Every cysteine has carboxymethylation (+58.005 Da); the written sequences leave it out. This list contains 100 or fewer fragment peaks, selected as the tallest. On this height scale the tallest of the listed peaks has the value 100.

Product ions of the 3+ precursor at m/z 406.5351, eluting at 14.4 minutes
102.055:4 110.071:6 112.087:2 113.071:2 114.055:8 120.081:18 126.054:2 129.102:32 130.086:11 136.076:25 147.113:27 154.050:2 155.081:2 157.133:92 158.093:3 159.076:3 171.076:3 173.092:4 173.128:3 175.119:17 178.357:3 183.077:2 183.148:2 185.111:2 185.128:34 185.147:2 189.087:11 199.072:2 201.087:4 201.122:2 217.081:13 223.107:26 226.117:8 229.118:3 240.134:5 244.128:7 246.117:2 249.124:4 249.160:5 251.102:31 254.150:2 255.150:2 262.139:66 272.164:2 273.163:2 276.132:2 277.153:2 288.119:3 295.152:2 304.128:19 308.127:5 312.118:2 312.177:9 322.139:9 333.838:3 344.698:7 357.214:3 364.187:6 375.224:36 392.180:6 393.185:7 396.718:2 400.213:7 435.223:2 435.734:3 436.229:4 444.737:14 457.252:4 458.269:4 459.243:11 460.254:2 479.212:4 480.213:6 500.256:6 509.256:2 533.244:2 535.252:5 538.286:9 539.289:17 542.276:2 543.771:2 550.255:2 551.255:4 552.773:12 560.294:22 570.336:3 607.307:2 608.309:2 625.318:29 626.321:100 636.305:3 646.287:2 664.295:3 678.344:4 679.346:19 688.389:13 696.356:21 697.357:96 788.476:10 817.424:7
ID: (+42.01)-ASEAEKTFHR, probability 0.99
Calculated monoisotopic mass: 1216.5837 Da | Bond coverage: 9 of 9 | Observed mass: 1216.583 Da | Residues whose order the peaks leave open: none
Fragment ions:
y1	175.119
y2	312.177
y3	459.243
y4	560.294
y5	688.389
y5++	344.698
y6	817.424
y7++	444.737
y8++	509.256
y9++	552.773
b1	114.055
b2	201.087
y1-NH3	158.093
y2-NH3	295.152
y4-H2O	542.276
y6-H2O++	400.213
y7-H2O++	435.734
y7-NH3++	436.229
y8-H2O++	500.256
y9-H2O++	543.771
b2-H2O	183.077
b3-H2O	312.118
a2	173.092
imm. E	102.055
imm. H	110.071
imm. R-NH3	112.087
imm. F	120.081

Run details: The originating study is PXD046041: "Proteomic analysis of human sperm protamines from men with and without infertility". The analysed material came from Homo sapiens. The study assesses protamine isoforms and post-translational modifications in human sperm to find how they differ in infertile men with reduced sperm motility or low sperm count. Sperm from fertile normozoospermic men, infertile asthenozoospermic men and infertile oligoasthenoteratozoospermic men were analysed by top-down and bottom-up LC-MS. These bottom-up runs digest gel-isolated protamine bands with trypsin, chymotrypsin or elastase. Sample details: material: sperm; extract: acid-extracted protamines, gel bands of protamine 1 and 2. Protease: trypsin. Note that the instrument was Orbitrap Fusion Lumos.